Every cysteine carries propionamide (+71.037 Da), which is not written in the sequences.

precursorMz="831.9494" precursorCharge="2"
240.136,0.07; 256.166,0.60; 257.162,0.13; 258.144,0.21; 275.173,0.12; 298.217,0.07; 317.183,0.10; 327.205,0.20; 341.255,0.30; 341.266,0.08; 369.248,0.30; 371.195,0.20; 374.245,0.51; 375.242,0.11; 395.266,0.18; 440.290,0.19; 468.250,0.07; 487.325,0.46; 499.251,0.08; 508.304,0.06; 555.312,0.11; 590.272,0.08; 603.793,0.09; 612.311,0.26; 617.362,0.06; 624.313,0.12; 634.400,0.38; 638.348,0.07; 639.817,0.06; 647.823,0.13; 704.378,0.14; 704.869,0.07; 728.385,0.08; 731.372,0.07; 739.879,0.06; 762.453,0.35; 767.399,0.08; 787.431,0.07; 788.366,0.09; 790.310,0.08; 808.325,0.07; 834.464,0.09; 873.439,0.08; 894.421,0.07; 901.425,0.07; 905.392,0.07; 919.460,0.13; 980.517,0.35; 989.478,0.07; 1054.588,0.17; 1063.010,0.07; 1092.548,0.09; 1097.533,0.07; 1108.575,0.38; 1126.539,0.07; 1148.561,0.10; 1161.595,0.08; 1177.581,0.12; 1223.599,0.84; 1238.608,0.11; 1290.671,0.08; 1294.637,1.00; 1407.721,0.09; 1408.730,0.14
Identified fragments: 275.173 -> y2, 374.245 -> y3, 487.325 -> y4, 634.400 -> y5, 762.453 -> y6, 980.517 -> y7, 1108.575 -> y8, 1223.599 -> y9, 612.311 -> y9 2+, 1294.637 -> y10, 647.823 -> y10 2+, 1407.721 -> y11, 704.378 -> y11 2+, 739.879 -> y12 2+, 256.166 -> b3, 369.248 -> b4, 440.290 -> b5, 555.312 -> b6, 901.425 -> b8, 257.162 -> y2-H2O, 258.144 -> y2-NH3, 617.362 -> y5-NH3, 603.793 -> y9-NH3 2+, 731.372 -> y12-NH3 2+, 341.255 -> a4, 873.439 -> a8, 1408.730 -> y11 M+1
Sequences that fit:
1. LAALADQW[+31.9898]QFLVQK, 90%
Modifications: dioxidation on W8 | Formula: C77H119N19O22 | Calculated monoisotopic mass: 1661.8777 Da | Mass error: +3.9 ppm | Share of listed intensity explained: 68% | Bonds covered: 11 of 13 | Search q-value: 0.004 | Protein match: Spectrin alpha chain, non-erythrocytic 1 (SPTAN1, Q13813) | Residues: 1633-1646 | Species: Homo sapiens | Residues whose order the peaks leave open: L1-A2, Q13-K14

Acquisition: The material is from Homo sapiens. The sample: material: cerebral cortex; clinical group: chronic traumatic encephalopathy; extract: sarkosyl-insoluble fraction. Proteolytic enzyme: trypsin. Instrument = timsTOF Pro.